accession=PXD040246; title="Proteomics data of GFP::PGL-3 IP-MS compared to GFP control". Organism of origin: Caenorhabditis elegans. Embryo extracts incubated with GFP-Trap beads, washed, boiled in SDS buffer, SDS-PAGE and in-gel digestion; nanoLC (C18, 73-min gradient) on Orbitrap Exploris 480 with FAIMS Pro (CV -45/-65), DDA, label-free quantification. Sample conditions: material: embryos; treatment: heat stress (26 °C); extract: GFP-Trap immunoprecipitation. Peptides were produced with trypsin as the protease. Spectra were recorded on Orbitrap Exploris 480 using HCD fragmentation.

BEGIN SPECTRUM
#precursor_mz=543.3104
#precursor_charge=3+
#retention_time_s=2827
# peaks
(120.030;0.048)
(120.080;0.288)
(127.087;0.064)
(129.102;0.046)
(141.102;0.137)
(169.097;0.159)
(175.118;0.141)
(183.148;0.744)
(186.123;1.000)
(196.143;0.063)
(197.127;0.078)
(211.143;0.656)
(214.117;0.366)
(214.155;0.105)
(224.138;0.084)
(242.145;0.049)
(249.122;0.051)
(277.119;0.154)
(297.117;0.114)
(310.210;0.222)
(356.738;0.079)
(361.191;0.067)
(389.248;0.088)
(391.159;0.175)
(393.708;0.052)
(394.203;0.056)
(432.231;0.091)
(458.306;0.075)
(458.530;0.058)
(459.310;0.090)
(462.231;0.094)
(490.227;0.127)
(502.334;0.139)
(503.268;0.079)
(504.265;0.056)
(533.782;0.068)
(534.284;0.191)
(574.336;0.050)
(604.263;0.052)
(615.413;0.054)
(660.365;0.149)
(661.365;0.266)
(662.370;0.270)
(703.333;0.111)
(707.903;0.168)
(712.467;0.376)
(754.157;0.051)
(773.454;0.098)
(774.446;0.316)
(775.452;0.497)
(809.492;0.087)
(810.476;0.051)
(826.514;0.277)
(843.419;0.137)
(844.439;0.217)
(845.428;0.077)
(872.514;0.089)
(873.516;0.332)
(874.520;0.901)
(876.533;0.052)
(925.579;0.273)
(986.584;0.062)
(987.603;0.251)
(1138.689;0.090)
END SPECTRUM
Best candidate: NVFENVVNPILNKK
Match confidence: very strong
Close rivals: none in contention
PTMs: none; Molecular formula: C74H122N20O21; Calculated mass: 1626.9093 Da; Matched intensity: 34%; Backbone bonds with an ion: 9 of 13; Observed mass: 1626.909 Da
Identified fragments: 120.080 is Imm-F | 129.102 is y1-H2O | 186.123 is a2 | 214.117 is b2 | 356.738 is y6++ | 389.248 is y3 | 391.159 is int(FEN) | 462.231 is a4 | 490.227 is b4 | 502.334 is y4 | 604.263 is b5 | 615.413 is y5 | 703.333 is b6 | 707.903 is y12++ | 712.467 is y6 | 809.492 is y7-NH3 | 826.514 is y7 | 925.579 is y8 | 1138.689 is y10